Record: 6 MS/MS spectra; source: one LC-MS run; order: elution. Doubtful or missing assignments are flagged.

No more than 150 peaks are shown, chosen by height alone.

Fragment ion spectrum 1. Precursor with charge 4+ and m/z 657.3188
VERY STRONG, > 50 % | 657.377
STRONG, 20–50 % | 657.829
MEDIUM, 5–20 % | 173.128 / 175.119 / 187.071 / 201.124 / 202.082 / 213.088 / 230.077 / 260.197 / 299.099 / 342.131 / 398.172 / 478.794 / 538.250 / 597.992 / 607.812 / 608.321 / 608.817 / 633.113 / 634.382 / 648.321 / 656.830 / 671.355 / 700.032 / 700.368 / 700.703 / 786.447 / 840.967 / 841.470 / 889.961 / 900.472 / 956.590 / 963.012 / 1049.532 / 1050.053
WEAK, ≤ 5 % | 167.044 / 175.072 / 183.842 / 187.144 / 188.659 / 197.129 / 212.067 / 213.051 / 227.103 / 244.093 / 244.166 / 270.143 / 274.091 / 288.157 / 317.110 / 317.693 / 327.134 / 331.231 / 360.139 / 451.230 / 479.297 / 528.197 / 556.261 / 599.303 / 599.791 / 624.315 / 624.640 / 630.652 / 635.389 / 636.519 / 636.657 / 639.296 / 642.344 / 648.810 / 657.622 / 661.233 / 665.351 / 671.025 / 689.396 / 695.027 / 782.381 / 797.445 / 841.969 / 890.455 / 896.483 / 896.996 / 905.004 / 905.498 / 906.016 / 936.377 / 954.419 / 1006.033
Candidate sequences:
1. NDSLSSDQSESVRPS(ph)PPKPHRPK selected as M+1 0.55
2. NDSLSSDQSES(ph)VRPSPPKPHRPK selected as M+1 0.25
3. NDSLSSDQS(ph)ESVRPSPPKPHRPK selected as M+1 0.10
The peaks do not settle the modification site.
Identified fragments for the first candidate: y_2+ at 244.166, y_5+ at 634.382, y_5++ at 317.693, y_8+ at 956.590, y_8++ at 478.794, y_15++ at 889.961, b_2+ at 230.077, b_3+ at 317.110, y_14-H3PO4++ at 797.445, y_15-H3PO4++ at 840.967, y_16-H3PO4++ at 905.004, y_18-H3PO4++ at 1006.033, y_19-H3PO4++ at 1049.532, b_2-H2O+ at 212.067, b_2-NH3+ at 213.051, b_3-H2O+ at 299.099, a_2+ at 202.082, int SLS-H2O at 270.143, int SLS at 288.157, y_8++ isotope at 479.297, y_5+ isotope at 635.389, y_15-H3PO4++ isotope at 841.470, y_15-H3PO4++ 2nd isotope at 841.969, y_16-H3PO4++ isotope at 905.498

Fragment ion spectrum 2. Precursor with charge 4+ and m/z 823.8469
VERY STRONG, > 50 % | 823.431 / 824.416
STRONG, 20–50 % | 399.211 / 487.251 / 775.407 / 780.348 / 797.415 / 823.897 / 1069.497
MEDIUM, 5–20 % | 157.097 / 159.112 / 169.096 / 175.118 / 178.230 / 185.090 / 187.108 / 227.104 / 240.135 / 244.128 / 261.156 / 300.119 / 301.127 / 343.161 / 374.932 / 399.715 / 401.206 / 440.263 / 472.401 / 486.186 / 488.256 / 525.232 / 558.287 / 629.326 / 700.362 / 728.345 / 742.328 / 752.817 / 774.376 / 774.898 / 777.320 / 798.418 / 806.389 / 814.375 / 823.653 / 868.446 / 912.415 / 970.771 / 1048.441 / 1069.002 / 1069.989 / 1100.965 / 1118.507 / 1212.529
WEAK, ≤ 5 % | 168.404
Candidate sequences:
1. VSPSDADSTVS(ph)EES(ph)SERDAGEKAPAAAPENK selected as M+1 0.05
2. VSPSDADS(ph)TVSEES(ph)SERDAGEKAPAAAPENK selected as M+1 0.05
3. VSPSDADSTVS(ph)EESS(ph)ERDAGEKAPAAAPENK selected as M+1 0.05
4. VS(ph)PSDADSTVSEES(ph)SERDAGEKAPAAAPENK selected as M+1 0.05
5. none of these 0.80
The peaks do not settle the modification site.
Identified fragments for the first candidate: y_2+ at 261.156, y_4+ at 487.251, y_4++ at 244.128, y_5+ at 558.287, y_6+ at 629.326, y_7+ at 700.362, y_8+ at 797.415, y_8++ at 399.211, y_9+ at 868.446, b_2+ at 187.108, b_2-H2O+ at 169.096, a_2+ at 159.112, int APA at 240.135, int PSD at 300.119, int PSDAD at 486.186, y_8++ isotope at 399.715, y_4+ isotope at 488.256, y_8+ isotope at 798.418

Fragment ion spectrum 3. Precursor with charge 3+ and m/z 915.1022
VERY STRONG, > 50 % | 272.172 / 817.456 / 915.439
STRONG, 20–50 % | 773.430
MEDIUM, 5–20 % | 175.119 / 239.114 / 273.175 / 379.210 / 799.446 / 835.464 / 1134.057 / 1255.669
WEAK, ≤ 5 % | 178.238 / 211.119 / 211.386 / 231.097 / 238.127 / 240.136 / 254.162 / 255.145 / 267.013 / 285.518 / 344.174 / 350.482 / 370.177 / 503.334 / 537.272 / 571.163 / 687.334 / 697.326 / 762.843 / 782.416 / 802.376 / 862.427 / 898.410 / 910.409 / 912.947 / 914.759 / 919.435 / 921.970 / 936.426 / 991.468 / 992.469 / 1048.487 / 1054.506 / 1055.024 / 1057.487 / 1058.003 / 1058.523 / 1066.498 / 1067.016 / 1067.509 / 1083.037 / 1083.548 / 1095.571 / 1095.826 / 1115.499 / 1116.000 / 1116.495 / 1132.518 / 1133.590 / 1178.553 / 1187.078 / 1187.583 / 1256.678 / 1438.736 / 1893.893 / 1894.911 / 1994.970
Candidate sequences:
1. LQHTGPADDGATRS(ph)PSIDSIQKDPR selected as M+1 0.60
2. LQHT(ph)GPADDGATRSPSIDSIQKDPR selected as M+1 0.20
3. LQHTGPADDGAT(ph)RSPSIDSIQKDPR selected as M+1 0.05
4. none of these 0.15
The peaks do not settle the modification site.
Taxon: Mus musculus
Identified fragments for the first candidate: y_1+ at 175.119, y_2+ at 272.172, y_11+ at 1255.669, b_3+ at 379.210, b_22++ at 1178.553, y_2-H2O+ at 254.162, y_2-NH3+ at 255.145, y_3-NH3+ at 370.177, y_21-H3PO4++ at 1083.037, b_23-H3PO4++ at 1187.078, int HT-CO at 211.119, int HT at 239.114, y_2+ isotope at 273.175, y_21-H3PO4++ isotope at 1083.548, b_23-H3PO4++ isotope at 1187.583, y_11+ isotope at 1256.678

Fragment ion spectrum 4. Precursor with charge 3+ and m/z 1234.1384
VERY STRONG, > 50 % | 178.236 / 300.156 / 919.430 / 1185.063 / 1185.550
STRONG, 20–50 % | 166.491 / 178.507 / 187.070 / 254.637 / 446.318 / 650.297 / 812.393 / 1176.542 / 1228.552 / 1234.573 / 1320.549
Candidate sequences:
1. EGILADC(cam)EKETC(cam)S(ph)PVS(ph)EGEEFSS(ph)PATNTC(cam)GAK 0.20
2. EGILADC(cam)EKETC(cam)S(ph)PVSEGEEFS(ph)S(ph)PATNTC(cam)GAK 0.15
3. EGILADC(cam)EKET(ph)C(cam)S(ph)PVSEGEEFSS(ph)PATNTC(cam)GAK 0.05
4. EGILADC(cam)EKETC(cam)S(ph)PVS(ph)EGEEFS(ph)SPATNTC(cam)GAK 0.05
5. none of these 0.55
The peaks do not settle the modification site.
Identified fragments for the first candidate: y_6+ at 650.297, y_9+ at 919.430, y_12+ at 1320.549, b_2+ at 187.070, b_3+ at 300.156, b_11-H2O+ at 1228.552

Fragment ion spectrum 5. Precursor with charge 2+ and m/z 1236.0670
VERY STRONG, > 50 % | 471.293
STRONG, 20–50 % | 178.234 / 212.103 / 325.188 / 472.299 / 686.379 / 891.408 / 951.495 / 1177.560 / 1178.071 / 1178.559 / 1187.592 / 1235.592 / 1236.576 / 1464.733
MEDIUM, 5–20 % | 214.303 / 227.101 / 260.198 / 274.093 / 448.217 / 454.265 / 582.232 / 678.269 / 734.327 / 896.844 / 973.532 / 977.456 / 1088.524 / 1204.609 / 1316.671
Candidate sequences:
1. KYSS(ph)C(cam)STIFLDDSTVSQPNLK selected as M+1 0.40
2. KYSSC(cam)S(ph)TIFLDDSTVSQPNLK selected as M+1 0.15
3. KYS(ph)SC(cam)STIFLDDSTVSQPNLK selected as M+1 0.15
4. KYSSC(cam)ST(ph)IFLDDSTVSQPNLK selected as M+1 0.10
5. none of these 0.20
The peaks do not settle the modification site.
Taxon: Mus musculus
Identified fragments for the first candidate: y_2+ at 260.198, y_4+ at 471.293, y_6+ at 686.379, y_9+ at 973.532, y_12+ at 1316.671, y_4-NH3+ at 454.265, b_4-H3PO4+ at 448.217, int PNL at 325.188, y_4+ isotope at 472.299

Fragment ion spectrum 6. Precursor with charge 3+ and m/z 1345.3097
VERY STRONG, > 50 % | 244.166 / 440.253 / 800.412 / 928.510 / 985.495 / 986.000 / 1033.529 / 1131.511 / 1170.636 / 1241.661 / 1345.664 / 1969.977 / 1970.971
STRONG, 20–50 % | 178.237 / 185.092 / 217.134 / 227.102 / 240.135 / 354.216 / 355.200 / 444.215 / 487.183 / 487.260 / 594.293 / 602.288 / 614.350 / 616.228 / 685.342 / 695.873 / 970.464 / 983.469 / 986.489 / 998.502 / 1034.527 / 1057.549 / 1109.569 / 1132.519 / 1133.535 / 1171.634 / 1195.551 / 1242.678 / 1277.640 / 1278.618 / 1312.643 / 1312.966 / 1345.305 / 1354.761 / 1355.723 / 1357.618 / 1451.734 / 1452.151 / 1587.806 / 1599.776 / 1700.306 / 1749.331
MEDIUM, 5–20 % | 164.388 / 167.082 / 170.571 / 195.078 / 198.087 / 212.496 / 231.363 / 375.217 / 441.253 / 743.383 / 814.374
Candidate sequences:
1. KLES(ph)PPPSTNPFLEDETTPEMEELALEKGELEQPK selected as M+1 0.80
2. KLESPPPS(ph)TNPFLEDETTPEMEELALEKGELEQPK selected as M+1 0.05
The peaks do not settle the modification site.
Taxon: Mus musculus
Identified fragments for the first candidate: y_2+ at 244.166, y_5+ at 614.350, y_6+ at 743.383, y_7+ at 800.412, y_8+ at 928.510, y_9+ at 1057.549, y_10+ at 1170.636, y_11+ at 1241.661, y_12+ at 1354.761, y_17+ at 1969.977, y_17++ at 985.495, b_10+ at 1131.511, y_3-H2O+ at 354.216, y_3-NH3+ at 355.200, b_4-H3PO4+ at 440.253, b_10-H3PO4+ at 1033.529, b_12-H3PO4+ at 1277.640, b_12-H2O+ at 1357.618, b_13-H3PO4++ at 695.873, b_18-H3PO4++ at 983.469, int PS-H2O at 167.082, int PS at 185.092, int PE at 227.102, int PEME at 487.183, int PEMEE at 616.228, b_4-H3PO4+ isotope at 441.253, y_17++ isotope at 986.000, b_10-H3PO4+ isotope at 1034.527, b_10+ isotope at 1132.519, y_10+ isotope at 1171.634, y_17+ isotope at 1970.971

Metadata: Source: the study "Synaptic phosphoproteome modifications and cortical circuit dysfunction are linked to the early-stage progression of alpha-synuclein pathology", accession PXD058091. Sampled organism(s): Mus musculus. Sample conditions: strain: C57; material: sensorimotor cortex homogenate; treatment: monomeric alpha-synuclein (control); time: 3 months post-injection; extract: phosphopeptide enrichment (PolyMAC). Digested with trypsin. Precursors were fragmented using HCD; instrument: Orbitrap Fusion Lumos.